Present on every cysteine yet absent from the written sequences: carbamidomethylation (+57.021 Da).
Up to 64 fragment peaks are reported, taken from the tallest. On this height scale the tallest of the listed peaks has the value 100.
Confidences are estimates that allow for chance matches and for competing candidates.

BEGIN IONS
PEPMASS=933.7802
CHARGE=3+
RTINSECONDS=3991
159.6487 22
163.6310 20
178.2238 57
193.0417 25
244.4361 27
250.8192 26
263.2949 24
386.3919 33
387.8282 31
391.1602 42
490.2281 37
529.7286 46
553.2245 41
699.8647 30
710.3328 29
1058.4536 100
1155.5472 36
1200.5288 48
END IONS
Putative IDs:
- VDFGAPDGPADLAFLIAAPESGGSEHMK: toss-up
Assignments: 1058.4536: y10 | 529.7286: y10^2+ | 1200.5288: y12 +AA | 490.2281: b5 | 391.1602: internal-DFGA | 553.2245: internal-PDGPAD

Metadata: Species sampled: Mycolicibacterium smegmatis. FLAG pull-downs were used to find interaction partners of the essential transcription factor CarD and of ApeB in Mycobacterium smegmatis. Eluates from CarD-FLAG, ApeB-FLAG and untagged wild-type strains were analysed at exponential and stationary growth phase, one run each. The enzyme used for digestion was trypsin. These are HCD spectra acquired on Orbitrap Fusion Lumos.